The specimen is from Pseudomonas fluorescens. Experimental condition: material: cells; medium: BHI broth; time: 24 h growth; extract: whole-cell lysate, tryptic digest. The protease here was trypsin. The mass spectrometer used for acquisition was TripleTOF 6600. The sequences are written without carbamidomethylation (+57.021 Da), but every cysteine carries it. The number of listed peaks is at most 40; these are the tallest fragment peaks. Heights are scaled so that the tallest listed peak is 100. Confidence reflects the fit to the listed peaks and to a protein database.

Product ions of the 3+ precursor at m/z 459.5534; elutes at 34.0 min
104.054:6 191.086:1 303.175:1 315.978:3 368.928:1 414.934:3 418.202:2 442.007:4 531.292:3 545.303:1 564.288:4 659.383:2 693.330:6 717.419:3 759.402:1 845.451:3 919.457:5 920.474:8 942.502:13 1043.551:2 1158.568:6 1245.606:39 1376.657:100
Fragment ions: 303.18 is y3 +GAR, 418.20 is y4 +D, 531.29 is y5 +I, 659.38 is y6 +K, 845.45 is y8 +GE, 942.50 is y9 +P, 1043.55 is y10 +T, 1158.57 is y11 +D, 1245.61 is y12 +S, 191.09 is a2, 104.05 is immonium M
Call: MSDTPGEKIDGAR
Match confidence: firm
PTMs: none
Formula: C55H93N17O22S
Monoisotopic mass: 1375.6402 Da
Matched intensity: 36%
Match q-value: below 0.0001
Observed mass: 1375.638 Da
Order not shown by the fragments: G6-E7, G11-R13